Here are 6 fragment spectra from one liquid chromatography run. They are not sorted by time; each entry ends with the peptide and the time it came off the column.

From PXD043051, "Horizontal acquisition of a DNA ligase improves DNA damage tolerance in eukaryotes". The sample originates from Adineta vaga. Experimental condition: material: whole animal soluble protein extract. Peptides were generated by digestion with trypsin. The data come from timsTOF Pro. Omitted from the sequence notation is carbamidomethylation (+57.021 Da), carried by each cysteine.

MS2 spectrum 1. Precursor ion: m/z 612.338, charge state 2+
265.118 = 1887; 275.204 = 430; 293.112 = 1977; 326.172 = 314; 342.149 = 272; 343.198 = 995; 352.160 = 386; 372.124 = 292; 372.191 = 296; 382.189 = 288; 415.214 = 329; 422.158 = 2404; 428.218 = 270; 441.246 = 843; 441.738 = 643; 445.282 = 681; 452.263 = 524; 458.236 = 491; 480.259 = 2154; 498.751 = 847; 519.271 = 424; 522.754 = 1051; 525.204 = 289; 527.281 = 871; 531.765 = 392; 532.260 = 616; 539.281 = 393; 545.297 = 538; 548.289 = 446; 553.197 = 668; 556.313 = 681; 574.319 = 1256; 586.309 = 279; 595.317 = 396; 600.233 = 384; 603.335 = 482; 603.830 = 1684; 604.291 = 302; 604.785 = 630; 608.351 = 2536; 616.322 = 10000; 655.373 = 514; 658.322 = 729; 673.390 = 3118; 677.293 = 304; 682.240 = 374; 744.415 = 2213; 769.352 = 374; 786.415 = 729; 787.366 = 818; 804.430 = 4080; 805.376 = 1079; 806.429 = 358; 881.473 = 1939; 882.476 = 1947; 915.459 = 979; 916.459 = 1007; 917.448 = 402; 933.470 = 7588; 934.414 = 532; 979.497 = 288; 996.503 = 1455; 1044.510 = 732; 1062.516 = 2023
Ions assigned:
y4 519.271
y5 +P 616.322
y6 +K 744.415
y7 +H 881.473
y7^2 441.246
y8 +D 996.503
y8^2 498.751
y9^2 +V 548.289
b3 +KVD 343.198
b4 +H 480.259
b5 +K 608.351
y3-17 415.214
y9-18^2 539.281
b3-17 326.172
a4 452.263
precursor-18^2 603.335
precursor-17^2 603.830
internal VDH 352.160
y7 13C 882.476
Matches:
1. KVDHKPSAWR, probability 99%
tR = 2.8 min

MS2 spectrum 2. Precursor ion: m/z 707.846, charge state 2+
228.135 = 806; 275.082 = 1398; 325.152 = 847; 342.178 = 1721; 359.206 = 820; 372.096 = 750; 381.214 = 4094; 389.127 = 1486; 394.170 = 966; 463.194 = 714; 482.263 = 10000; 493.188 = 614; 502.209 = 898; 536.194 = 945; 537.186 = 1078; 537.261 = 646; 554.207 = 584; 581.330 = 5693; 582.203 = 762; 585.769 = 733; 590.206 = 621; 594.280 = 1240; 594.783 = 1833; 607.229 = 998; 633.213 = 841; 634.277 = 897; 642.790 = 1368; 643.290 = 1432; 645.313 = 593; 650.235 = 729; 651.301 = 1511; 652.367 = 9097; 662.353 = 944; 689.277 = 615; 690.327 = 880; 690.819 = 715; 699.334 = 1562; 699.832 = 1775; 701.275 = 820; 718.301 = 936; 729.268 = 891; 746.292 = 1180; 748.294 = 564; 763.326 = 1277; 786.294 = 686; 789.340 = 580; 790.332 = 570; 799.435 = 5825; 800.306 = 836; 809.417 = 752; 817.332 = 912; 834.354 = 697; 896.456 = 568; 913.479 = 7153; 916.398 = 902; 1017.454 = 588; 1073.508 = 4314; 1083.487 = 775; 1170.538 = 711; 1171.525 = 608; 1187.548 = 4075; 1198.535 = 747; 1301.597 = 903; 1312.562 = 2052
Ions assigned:
y3 +YAK 381.214
y4 +T 482.263
y5 +V 581.330
y6 +A 652.367
y7 +F 799.435
y8 +N 913.479
y9 +C 1073.508
y9^2 537.261
y10 +N 1187.548
y10^2 594.280
y11 +N 1301.597
y11^2 651.301
b2 +LN 228.135
b3 +N 342.178
b4 +C 502.209
b6 +NF 763.326
b7 +A 834.354
y8-17 896.456
y10-17^2 585.769
y11-17^2 642.790
b3-17 325.152
b6-17 746.292
b7-17 817.332
b8-17 916.398
b9-17 1017.454
precursor-17^2 699.334
internal NC 275.082
internal NNC 389.127
internal CNFA 493.188
internal NCNF 536.194
y11-17^2 13C 643.290
precursor-17^2 13C 699.832
Matches:
1. LNNCNFAVTYAK, probability 99%
tR = 36.6 min

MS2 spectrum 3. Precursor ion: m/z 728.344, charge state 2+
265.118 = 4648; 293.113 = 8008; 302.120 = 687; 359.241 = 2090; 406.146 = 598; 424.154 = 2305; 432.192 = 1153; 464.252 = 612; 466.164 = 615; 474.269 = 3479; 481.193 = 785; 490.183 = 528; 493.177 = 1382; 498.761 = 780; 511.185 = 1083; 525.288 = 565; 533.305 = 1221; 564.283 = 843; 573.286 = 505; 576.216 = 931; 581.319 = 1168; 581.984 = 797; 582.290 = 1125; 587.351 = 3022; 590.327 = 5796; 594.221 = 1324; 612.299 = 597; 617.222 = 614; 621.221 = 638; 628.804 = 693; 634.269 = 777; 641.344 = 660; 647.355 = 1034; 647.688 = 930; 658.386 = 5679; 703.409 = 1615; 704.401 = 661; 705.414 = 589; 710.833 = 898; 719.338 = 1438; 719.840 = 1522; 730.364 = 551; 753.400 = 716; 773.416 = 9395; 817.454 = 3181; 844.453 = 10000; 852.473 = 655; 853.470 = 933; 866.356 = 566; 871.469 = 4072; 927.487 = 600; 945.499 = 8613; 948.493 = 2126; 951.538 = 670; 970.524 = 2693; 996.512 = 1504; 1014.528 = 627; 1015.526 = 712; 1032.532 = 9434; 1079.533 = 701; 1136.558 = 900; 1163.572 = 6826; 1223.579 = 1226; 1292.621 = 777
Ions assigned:
y5 533.305
y6 +G 590.327
y7 +L 703.409
y8 +N 817.454
y9 +M 948.493
y10 +M 1079.533
y11 +G 1136.558
y12 +S 1223.579
y12^2 612.299
b8 866.356
b3-18 302.120
b5-18 490.183
b6-18 621.221
precursor-18^2 719.338
precursor-18^2 13C 719.840
Matches:
1. TMSGMMNLGGSLTR, probability 99%
tR = 54.3 min

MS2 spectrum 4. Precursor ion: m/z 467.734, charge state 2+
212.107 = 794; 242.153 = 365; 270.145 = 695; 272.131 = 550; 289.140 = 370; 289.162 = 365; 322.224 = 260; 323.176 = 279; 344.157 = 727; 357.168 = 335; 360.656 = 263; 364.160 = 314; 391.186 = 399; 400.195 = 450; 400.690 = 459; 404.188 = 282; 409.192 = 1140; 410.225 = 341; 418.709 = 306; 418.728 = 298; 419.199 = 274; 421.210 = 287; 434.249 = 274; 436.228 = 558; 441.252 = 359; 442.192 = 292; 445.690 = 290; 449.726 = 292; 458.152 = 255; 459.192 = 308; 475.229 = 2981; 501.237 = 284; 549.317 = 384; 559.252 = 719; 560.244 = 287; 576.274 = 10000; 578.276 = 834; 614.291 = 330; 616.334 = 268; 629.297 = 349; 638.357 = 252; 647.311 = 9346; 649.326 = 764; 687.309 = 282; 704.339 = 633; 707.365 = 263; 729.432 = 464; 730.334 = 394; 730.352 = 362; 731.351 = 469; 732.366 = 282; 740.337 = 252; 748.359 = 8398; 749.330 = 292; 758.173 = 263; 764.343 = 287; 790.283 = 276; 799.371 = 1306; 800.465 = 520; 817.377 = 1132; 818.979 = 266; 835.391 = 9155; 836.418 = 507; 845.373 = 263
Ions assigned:
y2 +NR 289.162
y4 +GE 475.229
y5 +T 576.274
y6 +A 647.311
y7 +T 748.359
y8 +S 835.391
y3-18 400.195
y5-17 559.252
y6-18 629.297
y7-18 730.352
y8-18 817.377
y8-18^2 409.192
b3-18 270.145
Matches:
1. VSTATGENR, probability 99%
tR = 1.1 min

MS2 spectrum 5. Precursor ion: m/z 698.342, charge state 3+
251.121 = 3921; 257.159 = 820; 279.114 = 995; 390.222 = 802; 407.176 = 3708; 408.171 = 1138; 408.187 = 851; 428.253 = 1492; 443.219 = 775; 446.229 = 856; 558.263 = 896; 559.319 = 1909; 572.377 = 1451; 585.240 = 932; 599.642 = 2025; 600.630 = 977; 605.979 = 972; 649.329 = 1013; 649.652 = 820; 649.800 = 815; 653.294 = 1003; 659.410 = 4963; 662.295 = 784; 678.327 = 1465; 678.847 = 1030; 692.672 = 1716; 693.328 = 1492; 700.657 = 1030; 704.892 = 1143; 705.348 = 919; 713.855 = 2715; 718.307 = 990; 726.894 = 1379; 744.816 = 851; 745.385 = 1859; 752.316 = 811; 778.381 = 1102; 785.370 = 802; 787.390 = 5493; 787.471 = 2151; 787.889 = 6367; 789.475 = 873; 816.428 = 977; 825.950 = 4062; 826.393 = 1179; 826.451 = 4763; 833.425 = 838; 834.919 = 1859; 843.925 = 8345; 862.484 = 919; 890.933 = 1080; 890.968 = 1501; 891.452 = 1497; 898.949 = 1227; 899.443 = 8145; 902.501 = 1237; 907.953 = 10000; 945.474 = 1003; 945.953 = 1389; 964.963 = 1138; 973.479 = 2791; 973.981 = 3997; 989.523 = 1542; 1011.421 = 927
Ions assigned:
y5 572.377
y6 +S 659.410
y7 +Q 787.471
y8 +D 902.501
y9 +S 989.523
y12^2 +HND 678.327
y13^2 +A 713.855
y14^2 +F 787.390
y15^2 +L 843.925
y16^2 +Q 907.953
y17^2 +M 973.479
b2 +FM 279.114
b3 +Q 407.176
y2-18 257.159
y13-17^2 705.348
y14-18^2 778.381
y15-18^2 834.919
y16-18^2 898.949
y16-17^2 899.443
b5-18 649.329
b13-18^2 752.316
b17-18^2 964.963
a2 251.121
precursor-17^3 692.672
y14^2 13C 787.889
y17^2 13C 973.981
Matches:
1. FMQLFAHNDSDQSALIQK, probability 99%
tR = 58.6 min

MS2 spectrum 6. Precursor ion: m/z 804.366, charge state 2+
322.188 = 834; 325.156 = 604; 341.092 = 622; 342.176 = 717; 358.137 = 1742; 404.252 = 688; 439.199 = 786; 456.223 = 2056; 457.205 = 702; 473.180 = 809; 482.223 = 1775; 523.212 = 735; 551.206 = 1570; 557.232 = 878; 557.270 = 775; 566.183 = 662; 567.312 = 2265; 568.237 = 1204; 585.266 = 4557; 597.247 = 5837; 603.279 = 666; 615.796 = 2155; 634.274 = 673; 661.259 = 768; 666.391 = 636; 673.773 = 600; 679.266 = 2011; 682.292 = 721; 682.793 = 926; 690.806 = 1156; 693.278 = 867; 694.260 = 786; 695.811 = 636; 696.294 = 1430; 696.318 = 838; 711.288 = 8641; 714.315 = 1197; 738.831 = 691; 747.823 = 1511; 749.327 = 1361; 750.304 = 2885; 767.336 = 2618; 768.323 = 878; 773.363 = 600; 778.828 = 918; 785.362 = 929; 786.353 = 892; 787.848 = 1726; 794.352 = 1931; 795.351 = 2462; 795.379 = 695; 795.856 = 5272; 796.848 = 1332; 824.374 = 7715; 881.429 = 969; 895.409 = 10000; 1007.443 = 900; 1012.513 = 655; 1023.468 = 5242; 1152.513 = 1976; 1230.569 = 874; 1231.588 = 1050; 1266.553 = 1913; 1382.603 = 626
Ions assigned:
y2 +FR 322.188
y3 +C 482.223
y4 +D 597.247
y5 +N 711.288
y6 +L 824.374
y7 +A 895.409
y8 +Q 1023.468
y9 +E 1152.513
y10 +N 1266.553
y11^2 +N 690.806
y12^2 +N 747.823
b3 +LNN 342.176
b4 +N 456.223
b5 +E 585.266
y5-18 693.278
y5-17 694.260
y11-17^2 682.292
y12-18^2 738.831
b3-17 325.156
b4-17 439.199
b5-17 568.237
b6-17 696.294
b7-17 767.336
a5 557.270
precursor-18^2 795.351
precursor-17^2 795.856
internal NNE 358.137
y11-17^2 13C 682.793
Matches:
1. LNNNEQALNDCFR, probability 99%
tR = 34.8 min